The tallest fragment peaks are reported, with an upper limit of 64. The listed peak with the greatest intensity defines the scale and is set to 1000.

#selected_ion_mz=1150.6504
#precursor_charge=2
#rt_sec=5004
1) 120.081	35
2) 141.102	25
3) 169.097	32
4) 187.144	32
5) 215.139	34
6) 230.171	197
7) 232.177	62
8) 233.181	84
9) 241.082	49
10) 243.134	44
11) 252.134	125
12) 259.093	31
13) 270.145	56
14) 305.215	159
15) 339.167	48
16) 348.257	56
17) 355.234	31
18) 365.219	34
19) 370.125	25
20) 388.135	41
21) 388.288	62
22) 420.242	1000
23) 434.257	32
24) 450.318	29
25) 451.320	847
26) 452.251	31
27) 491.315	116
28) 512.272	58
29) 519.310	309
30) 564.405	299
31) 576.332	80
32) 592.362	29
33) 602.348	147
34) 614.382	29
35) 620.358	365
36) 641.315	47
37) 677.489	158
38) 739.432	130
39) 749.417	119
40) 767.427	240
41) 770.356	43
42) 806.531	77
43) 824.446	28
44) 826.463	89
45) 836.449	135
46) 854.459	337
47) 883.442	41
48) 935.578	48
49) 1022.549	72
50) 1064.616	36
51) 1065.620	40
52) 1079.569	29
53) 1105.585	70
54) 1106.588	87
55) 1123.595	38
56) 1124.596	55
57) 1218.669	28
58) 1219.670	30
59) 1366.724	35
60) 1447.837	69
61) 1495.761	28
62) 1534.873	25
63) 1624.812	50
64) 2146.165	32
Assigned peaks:
ion	m/z
y1 +K[TMTpro]	451.32
y2 +I	564.41
y3 +L	677.49
y4 +E	806.53
y5 +E	935.58
y6 +E	1064.62
b1 +[TMTpro]-D	420.24
b2 +V	519.31
b3 +T	620.36
b4 +F	767.43
b5 +S	854.46
b7 +PA	1022.55
b8 +T	1123.60
b3-H2O	602.35
b4-H2O	749.42
b5-H2O	836.45
b8-H2O	1105.59
b9-H2O	1218.67
a2	491.32
a3	592.36
a4	739.43
a5	826.46
int. PA-CO	141.10
int. PA	169.10
int. TI-CO	187.14
int. TI	215.14
int. EE-H2O	241.08
int. IE	243.13
int. PAT-H2O	252.13
int. EE	259.09
int. PAT	270.15
int. EEE-H2O	370.13
int. EEE	388.14
int. PATIE	512.27
int. PATIEE	641.32
imm(F)	120.08
cleaved tag	305.22
y6 isotope	1065.62
b8-H2O isotope	1106.59
b9-H2O isotope	1219.67
Candidates:
- [TMTpro]-DVTFSPATIEEELIK[TMTpro]: 0.99
Formula: C92[13C]14H172N18[15N]4O33
Precursor error: +2.4 ppm
Share of listed intensity explained: 82%
Measured neutral mass: 2299.286 Da
Stretches of unproven order: P6-A7

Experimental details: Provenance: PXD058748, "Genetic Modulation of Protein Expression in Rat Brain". Source species: Rattus norvegicus. Recorded for this sample: material: whole brain. Proteins were digested with trypsin. These are HCD spectra acquired on Orbitrap Fusion.